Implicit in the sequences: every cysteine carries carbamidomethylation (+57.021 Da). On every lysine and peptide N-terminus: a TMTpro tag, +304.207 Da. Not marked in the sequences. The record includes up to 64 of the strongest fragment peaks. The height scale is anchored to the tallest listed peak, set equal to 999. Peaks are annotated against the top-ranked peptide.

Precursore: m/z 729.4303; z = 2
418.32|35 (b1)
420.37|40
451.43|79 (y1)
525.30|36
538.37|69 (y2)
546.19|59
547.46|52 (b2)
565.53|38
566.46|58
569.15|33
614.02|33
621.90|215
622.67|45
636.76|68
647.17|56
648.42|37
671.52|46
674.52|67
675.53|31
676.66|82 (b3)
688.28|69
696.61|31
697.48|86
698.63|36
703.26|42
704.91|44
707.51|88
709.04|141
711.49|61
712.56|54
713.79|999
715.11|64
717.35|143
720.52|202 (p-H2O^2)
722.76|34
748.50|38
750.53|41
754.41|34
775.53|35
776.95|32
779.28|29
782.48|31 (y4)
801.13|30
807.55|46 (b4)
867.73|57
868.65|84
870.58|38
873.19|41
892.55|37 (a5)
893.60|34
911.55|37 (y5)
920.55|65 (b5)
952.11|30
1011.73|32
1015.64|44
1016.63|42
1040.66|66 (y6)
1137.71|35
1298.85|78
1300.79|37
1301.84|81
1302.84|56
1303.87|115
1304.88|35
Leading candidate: IEEMLSK, probable
Modifications: only the fixed ones | Formula: C52[13C]14H114N10[15N]4O19S | Bond coverage: 6 of 6 | Protein match: Huntingtin-interacting protein 1 (HIP1, O00291) | Species: Homo sapiens | Observed mass: 1456.846 Da

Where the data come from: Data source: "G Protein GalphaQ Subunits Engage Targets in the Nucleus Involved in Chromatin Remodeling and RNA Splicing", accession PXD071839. Sample species: Homo sapiens. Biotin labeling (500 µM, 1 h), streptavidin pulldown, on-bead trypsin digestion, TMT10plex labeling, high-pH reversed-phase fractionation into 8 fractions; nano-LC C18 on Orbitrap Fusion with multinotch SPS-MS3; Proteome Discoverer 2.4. Sample details: strain: HEK293A; material: cells; extract: streptavidin pulldown of biotinylated proteins; multiplexed conditions: Galphaq(Q209L)-TurboID, Galphaq(wild type)-TurboID, TurboID-CaaX control. Proteins were digested with trypsin. Instrument: Orbitrap Fusion, CID. Fragment m/z values are accurate only to about 0.5.